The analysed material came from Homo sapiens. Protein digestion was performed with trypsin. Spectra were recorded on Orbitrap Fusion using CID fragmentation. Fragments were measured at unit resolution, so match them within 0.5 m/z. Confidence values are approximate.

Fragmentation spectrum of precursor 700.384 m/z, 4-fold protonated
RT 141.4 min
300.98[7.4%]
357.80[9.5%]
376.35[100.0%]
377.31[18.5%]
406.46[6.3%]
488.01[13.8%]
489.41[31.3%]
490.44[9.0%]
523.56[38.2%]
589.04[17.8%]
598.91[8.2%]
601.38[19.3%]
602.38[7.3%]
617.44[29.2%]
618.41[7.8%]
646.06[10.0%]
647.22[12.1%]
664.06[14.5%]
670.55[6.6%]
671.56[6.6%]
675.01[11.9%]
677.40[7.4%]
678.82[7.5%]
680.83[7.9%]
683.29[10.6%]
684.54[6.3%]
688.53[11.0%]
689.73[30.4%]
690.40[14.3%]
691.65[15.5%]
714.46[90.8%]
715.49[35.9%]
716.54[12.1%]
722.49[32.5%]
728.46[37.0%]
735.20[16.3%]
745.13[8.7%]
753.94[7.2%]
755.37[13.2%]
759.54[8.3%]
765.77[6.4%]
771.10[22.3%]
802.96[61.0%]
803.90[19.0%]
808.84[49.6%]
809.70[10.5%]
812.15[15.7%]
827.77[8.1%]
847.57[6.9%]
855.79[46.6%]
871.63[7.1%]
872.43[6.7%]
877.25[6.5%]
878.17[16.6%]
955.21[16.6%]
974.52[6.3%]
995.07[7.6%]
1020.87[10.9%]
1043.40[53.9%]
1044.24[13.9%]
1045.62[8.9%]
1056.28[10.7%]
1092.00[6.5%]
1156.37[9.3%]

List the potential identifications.
[TMT6plex]-AQTALPYAMNSEFSSVLAAQLK[TMT6plex]
Estimated probability: 99%
Other candidates: none in contention

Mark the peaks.
  376.35 y1
  377.31 y1 isotope
  489.41 y2
  490.44 y2 isotope
  523.56 b8 2+
  589.04 b9 2+
  601.38 b4
  602.38 b4 isotope
  617.44 y3
  618.41 y3 isotope
  646.06 b10 2+
  647.22 y10 2+
  670.55 y4-H2O
  688.53 y4
  689.73 b11 2+
  714.46 b5
  715.49 b5 isotope
  745.13 b12-H2O 2+
  753.94 b12 2+
  755.37 y12 2+
  759.54 y5
  812.15 y13 2+
  827.77 b13 2+
  955.21 b16-H2O 2+
  974.52 b7
  1020.87 b17 2+
  1043.40 y17 2+
  1045.62 b8
  1056.28 b18 2+